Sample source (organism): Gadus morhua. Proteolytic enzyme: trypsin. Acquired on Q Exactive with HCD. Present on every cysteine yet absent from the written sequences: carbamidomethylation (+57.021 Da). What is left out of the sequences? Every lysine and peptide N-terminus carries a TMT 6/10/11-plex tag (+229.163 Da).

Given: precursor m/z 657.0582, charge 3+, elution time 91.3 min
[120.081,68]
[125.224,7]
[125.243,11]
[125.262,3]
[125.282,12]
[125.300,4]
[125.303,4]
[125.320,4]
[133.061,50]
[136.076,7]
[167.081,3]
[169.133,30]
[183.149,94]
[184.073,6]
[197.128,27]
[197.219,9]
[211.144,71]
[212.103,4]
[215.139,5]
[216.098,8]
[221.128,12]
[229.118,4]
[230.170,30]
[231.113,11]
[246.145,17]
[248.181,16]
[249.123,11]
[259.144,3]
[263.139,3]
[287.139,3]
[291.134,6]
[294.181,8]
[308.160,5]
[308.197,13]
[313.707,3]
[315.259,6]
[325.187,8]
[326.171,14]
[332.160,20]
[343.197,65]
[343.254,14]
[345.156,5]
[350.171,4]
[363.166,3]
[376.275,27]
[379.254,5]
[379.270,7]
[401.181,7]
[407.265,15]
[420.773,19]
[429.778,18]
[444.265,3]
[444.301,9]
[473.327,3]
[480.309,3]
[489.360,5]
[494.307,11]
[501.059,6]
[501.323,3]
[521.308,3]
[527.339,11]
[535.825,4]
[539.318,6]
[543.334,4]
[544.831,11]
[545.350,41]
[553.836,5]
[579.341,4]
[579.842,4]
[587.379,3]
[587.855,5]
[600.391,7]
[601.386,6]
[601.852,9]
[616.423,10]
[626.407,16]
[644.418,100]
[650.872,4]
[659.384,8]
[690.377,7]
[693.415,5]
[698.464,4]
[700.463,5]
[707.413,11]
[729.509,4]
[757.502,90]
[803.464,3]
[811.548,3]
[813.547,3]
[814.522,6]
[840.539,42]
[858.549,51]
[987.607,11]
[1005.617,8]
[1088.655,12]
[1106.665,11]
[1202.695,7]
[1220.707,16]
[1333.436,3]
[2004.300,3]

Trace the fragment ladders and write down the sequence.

The uncharged mass of the precursor at m/z 657.0582 (3+) is 1968.153 Da.

Reading from the C-terminal end, the y series starts at water plus a proton (19.018):
y1 133.061: +114.043 = N
y2 246.145: +113.084 = L/I
y3 343.197: +97.052 = P
y5 539.318: +196.121 = tentatively P + V, order unknown
The gap from the last y ion to the whole peptide (MH+) is 1429.84, which corresponds to a gap (residues unknown)

b series, read from the N-terminus, beginning at a proton (1.007):
b1 343.254: +342.247 = L/I with the terminal +229.16
b2 444.301: +101.047 = T
b3 545.350: +101.049 = T
b4 644.418: +99.068 = V
b5 757.502: +113.084 = L/I
b6 858.549: +101.047 = T
b7 1005.617: +147.068 = F
b8 1106.665: +101.048 = T
b9 1220.707: +114.042 = N

Between the cleavages of b 1220.707 and y 539.318, by the precursor mass: 210.14 = tentatively L/I + P, order unknown

Sequence with mass gaps: LTTVLTFTN{210.14}{196.121}PLN. Mass does not tell L from I, so L stands for either.

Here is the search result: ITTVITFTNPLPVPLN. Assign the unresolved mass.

Gap 210.14 -> PL (210.137)
Gap 196.121 -> PV (196.121)
Total: 1968.150 Da calculated, 1968.153 Da from the precursor.

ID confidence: 99%
Annotation:
* 644.42 = b4
* 183.15 = internal-PL-CO
* 757.50 = b5
* 211.14 = internal-PL
* 120.08 = imm(F)
* 343.20 = y3
* 858.55 = b6
* 133.06 = y1
* 840.54 = b6-H2O
* 545.35 = b3
* 230.17 = tag ion
* 169.13 = internal-PV-CO
* 197.13 = internal-PV
* 332.16 = internal-TFT-H2O
* 246.15 = y2
* 1220.71 = b9
* 626.41 = b4-H2O
* 407.27 = internal-PLPV
* 343.25 = b1
* 326.17 = y3-NH3
* 308.20 = internal-PLP
* 1088.66 = b8-H2O
* 221.13 = internal-TF-CO
* 1106.67 = b8
* 231.11 = internal-TF-H2O
* 249.12 = internal-TF
* 987.61 = b7-H2O
* 527.34 = b3-H2O
* 616.42 = a4
* 444.30 = b2
* 325.19 = y3-H2O
* 294.18 = internal-PVP
* 1005.62 = b7
* 216.10 = internal-TN
* 1202.70 = b9-H2O
* 315.26 = a1
* 539.32 = y5
* 215.14 = internal-IT
* 345.16 = internal-FTN-H2O
* 229.12 = y2-NH3
* 212.10 = internal-NP
* 729.51 = a5
* 350.17 = internal-TFT
* 363.17 = internal-FTN